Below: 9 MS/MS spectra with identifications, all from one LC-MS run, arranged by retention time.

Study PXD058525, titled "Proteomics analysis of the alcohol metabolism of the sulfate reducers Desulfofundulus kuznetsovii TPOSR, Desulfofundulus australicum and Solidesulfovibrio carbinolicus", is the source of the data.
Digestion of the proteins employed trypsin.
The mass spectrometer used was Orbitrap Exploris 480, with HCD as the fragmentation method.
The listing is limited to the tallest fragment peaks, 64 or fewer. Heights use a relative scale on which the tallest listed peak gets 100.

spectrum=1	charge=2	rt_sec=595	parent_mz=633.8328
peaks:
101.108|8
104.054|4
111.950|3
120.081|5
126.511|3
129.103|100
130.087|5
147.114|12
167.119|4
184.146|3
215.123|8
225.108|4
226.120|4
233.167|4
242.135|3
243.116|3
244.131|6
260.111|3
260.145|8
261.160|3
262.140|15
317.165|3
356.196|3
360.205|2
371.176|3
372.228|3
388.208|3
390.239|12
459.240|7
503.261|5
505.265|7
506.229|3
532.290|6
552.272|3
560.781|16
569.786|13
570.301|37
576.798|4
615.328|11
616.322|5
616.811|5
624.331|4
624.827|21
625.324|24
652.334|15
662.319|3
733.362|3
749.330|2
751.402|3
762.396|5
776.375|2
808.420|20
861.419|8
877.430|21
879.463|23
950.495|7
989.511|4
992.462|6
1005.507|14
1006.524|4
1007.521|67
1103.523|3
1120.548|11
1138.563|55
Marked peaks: {"147.114": "y1 +K", "262.140": "y2 +D", "390.239": "y3 +K", "505.265": "y4 +D", "652.334": "y5 +F", "751.402": "y6 +V", "808.420": "y7 +G", "879.463": "y8 +A", "950.495": "y9 +A", "1007.521": "y10 +G", "1138.563": "y11 +M", "569.786": "y11^2", "260.145": "b2 +KM", "317.165": "b3 +G", "388.208": "b4 +A", "459.240": "b5 +A", "615.328": "b7 +GV", "762.396": "b8 +F", "877.430": "b9 +D", "1005.507": "b10 +K", "503.261": "b10^2", "1120.548": "b11 +D", "560.781": "b11^2", "129.103": "y1-H2O", "130.087": "y1-NH3", "244.131": "y2-H2O", "372.228": "y3-H2O", "989.511": "y10-H2O", "242.135": "b2-H2O", "243.116": "b2-NH3", "371.176": "b4-NH3", "1103.523": "b11-NH3", "552.272": "b11-NH3^2", "101.108": "a1", "624.827": "parent-H2O^2", "625.324": "parent-NH3^2", "506.229": "internal FDKD", "104.054": "immonium M", "120.081": "immonium F"}
Sequences that fit:
1. KMGAAGVFDKDK	0.99
Formula: C55H91N15O17S
Monoisotopic mass: 1265.6438 Da
Share of listed intensity explained: 80%
Measured neutral mass: 1265.651 Da

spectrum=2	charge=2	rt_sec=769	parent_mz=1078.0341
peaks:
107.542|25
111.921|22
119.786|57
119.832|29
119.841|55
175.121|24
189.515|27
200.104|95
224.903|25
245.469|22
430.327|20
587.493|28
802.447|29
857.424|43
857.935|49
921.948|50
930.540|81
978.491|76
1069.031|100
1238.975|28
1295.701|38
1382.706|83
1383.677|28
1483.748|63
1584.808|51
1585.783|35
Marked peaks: {"175.121": "y1 +R", "802.447": "y6", "930.540": "y7 +K", "1382.706": "y11", "1483.748": "y12 +T", "1584.808": "y13 +T", "857.424": "y14^2 +E", "921.948": "y15^2 +E", "978.491": "y16^2 +I", "200.104": "b2 +AQ", "1069.031": "parent-H2O^2"}
Sequences that fit:
1. AQIEETTSSYDKEKLQER	0.99
Formula: C90H147N25O36
Monoisotopic mass: 2154.0441 Da
Share of listed intensity explained: 59%
Measured neutral mass: 2154.054 Da

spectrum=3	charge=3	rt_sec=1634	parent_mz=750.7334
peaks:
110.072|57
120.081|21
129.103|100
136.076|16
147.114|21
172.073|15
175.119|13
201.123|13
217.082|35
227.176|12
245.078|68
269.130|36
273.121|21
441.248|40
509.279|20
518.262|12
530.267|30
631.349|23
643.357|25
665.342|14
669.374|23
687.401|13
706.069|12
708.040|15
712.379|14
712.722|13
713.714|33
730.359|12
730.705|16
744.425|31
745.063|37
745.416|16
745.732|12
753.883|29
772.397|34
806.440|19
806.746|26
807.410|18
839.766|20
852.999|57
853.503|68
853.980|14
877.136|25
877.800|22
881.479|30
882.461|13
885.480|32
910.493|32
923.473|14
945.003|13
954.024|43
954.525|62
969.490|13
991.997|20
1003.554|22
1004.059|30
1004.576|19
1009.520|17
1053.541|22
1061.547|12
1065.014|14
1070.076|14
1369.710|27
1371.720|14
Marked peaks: {"147.114": "y1 +K", "518.262": "y5", "631.349": "y6 +I", "744.425": "y7 +L", "881.479": "y8 +H", "441.248": "y8^2", "852.999": "y16^2", "910.493": "y17^2 +D", "954.024": "y18^2 +S", "1003.554": "y19^2 +V", "669.374": "y19^3", "245.078": "b2 +DE", "1369.710": "b13", "753.883": "b14^2 +H", "129.103": "y1-H2O", "945.003": "y18-H2O^2", "217.082": "a2", "745.063": "parent-NH3^3", "110.072": "immonium H", "853.503": "y16^2 isotope", "954.525": "y18^2 isotope", "1004.059": "y19^2 isotope"}
Sequences that fit:
1. DEVSDPVRTSLGLHLIQGGEK	0.90
Formula: C96H160N28O34
Monoisotopic mass: 2249.1652 Da
Share of listed intensity explained: 53%
Measured neutral mass: 2249.178 Da

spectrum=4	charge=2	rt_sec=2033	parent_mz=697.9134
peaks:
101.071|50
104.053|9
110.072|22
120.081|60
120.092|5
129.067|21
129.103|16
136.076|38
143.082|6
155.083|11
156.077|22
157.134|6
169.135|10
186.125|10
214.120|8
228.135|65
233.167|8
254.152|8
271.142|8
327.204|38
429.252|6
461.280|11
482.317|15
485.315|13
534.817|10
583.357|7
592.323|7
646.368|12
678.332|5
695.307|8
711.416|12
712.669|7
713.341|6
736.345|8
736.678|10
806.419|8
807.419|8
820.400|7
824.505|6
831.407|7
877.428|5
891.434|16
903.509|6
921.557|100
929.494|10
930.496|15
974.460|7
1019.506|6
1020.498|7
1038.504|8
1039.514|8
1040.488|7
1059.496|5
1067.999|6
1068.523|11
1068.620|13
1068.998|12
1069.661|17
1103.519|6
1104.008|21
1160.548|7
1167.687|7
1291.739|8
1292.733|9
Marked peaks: {"482.317": "y4", "583.357": "y5 +T", "711.416": "y6 +Q", "824.505": "y7 +L", "921.557": "y8 +P", "461.280": "y8^2", "1068.620": "y9 +F", "534.817": "y9^2", "1167.687": "y10 +V", "228.135": "b2 +LN", "327.204": "b3 +V", "101.071": "immonium Q", "120.081": "immonium F"}
Sequences that fit:
1. LNVFPLQTPPLR	0.99
Formula: C66H107N17O16
Monoisotopic mass: 1393.8082 Da
Share of listed intensity explained: 43%
Measured neutral mass: 1393.812 Da

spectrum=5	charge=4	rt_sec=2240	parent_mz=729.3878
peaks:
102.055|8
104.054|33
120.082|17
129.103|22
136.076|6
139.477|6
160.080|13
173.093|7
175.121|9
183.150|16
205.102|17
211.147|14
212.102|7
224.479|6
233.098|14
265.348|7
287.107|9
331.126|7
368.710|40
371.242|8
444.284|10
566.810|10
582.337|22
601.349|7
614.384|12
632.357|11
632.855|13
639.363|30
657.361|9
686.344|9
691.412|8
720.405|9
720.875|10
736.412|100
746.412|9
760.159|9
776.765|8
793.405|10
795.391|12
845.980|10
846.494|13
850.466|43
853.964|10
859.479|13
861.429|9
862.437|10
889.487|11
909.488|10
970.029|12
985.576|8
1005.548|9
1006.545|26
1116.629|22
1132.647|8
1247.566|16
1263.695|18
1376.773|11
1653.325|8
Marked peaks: {"175.121": "y1 +R", "371.242": "y3 +PV", "582.337": "y5 +PN", "639.363": "y6 +G", "736.412": "y7 +P", "368.710": "y7^2", "850.466": "y8 +N", "1006.545": "y10 +GV", "233.098": "b2 +MT", "793.405": "b7", "1116.629": "b10 +PLI", "1263.695": "b11 +F", "632.357": "b11^2", "1376.773": "b12 +I", "853.964": "b16^2", "889.487": "b17^2 +A", "205.102": "a2", "173.093": "internal TA", "183.150": "internal PL-CO", "211.147": "internal PL", "212.102": "internal NP", "331.126": "internal GSGE", "102.055": "immonium E", "104.054": "immonium M", "120.082": "immonium F", "136.076": "immonium Y", "632.855": "b11^2 isotope"}
Sequences that fit:
1. MTAGYIRPLIFIGSGEAMGVNPGPNPVR	0.90
Formula: C130H208N36O36S2
Monoisotopic mass: 2913.4993 Da
Share of listed intensity explained: 63%
Measured neutral mass: 2913.522 Da

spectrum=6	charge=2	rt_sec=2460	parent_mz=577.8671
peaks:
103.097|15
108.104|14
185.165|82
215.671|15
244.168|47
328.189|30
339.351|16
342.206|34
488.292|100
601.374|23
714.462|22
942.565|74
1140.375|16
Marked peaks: {"244.168": "y2 +PK", "488.292": "y4 +PF", "601.374": "y5 +I", "714.462": "y6 +L", "942.565": "y8 +DL", "328.189": "b3 +VID", "185.165": "a2", "342.206": "internal IDL"}
Sequences that fit:
1. VIDLLIPFPK	0.99
Formula: C58H95N11O13
Monoisotopic mass: 1153.7111 Da
Share of listed intensity explained: 84%
Measured neutral mass: 1153.720 Da

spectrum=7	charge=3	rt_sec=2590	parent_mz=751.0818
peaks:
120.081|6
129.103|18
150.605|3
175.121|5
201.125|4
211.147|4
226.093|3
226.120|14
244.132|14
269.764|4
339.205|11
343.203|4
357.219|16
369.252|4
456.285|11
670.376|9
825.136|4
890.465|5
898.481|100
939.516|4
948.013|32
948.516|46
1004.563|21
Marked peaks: {"175.121": "y1 +R", "670.376": "y10^2", "898.481": "y14^2", "948.013": "y15^2 +V", "1004.563": "y16^2 +I", "244.132": "b2 +DK", "357.219": "b3 +I", "456.285": "b4 +V", "226.120": "b2-H2O", "339.205": "b3-H2O", "211.147": "internal PL", "120.081": "immonium F", "948.516": "y15^2 isotope"}
Sequences that fit:
1. DKIVPLMDELFIYRELTR	0.90
Formula: C103H167N25O29S
Monoisotopic mass: 2250.2082 Da
Share of listed intensity explained: 85%
Measured neutral mass: 2250.224 Da

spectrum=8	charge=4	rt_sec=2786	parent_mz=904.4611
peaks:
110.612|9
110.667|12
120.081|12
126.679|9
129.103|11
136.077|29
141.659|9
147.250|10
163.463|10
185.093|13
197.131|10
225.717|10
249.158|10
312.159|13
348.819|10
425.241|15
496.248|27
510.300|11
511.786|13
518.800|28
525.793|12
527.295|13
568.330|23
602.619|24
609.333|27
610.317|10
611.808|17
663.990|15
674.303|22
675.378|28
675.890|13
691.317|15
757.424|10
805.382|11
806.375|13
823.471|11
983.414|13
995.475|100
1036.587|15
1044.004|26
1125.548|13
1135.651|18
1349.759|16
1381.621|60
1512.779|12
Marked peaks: {"674.303": "y6", "983.414": "y9 +GHD", "1381.621": "y13", "691.317": "y13^2", "805.382": "y15^2 +DI", "602.619": "y17^3 +PV", "995.475": "y19^2 +PS", "663.990": "y19^3", "527.295": "b5", "1036.587": "b10", "518.800": "b10^2", "1135.651": "b11 +V", "568.330": "b11^2", "1349.759": "b13 +VD", "675.378": "b13^2", "1512.779": "b14 +Y", "129.103": "y1-H2O", "185.093": "internal PS", "197.131": "internal PV", "312.159": "internal PVD", "425.241": "internal PVDI", "496.248": "internal PSPVD", "510.300": "internal PLLDA", "609.333": "internal PSPVDI", "136.077": "immonium Y"}
Sequences that fit:
1. NKGVQPLLDAVVDYLPSPVDIPAMVGHDPDDAEK	0.90
Formula: C160H252N40O53S
Monoisotopic mass: 3613.7974 Da
Share of listed intensity explained: 71%
Measured neutral mass: 3613.815 Da

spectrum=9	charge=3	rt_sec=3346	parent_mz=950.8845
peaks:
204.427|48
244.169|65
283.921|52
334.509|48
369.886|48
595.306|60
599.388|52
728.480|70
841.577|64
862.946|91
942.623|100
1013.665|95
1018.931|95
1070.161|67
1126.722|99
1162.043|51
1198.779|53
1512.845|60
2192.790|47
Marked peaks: {"728.480": "y6", "841.577": "y7 +L", "942.623": "y8 +T", "1013.665": "y9 +A", "1126.722": "y10 +L", "599.388": "y11^2 +A", "1512.845": "y14 +EGE", "862.946": "b16^2"}
Sequences that fit:
1. MSRPLLIVAEDIEGEALATLVVNKLR	0.90
Formula: C126H220N34O38S
Monoisotopic mass: 2849.6048 Da
Share of listed intensity explained: 50%
Measured neutral mass: 2849.632 Da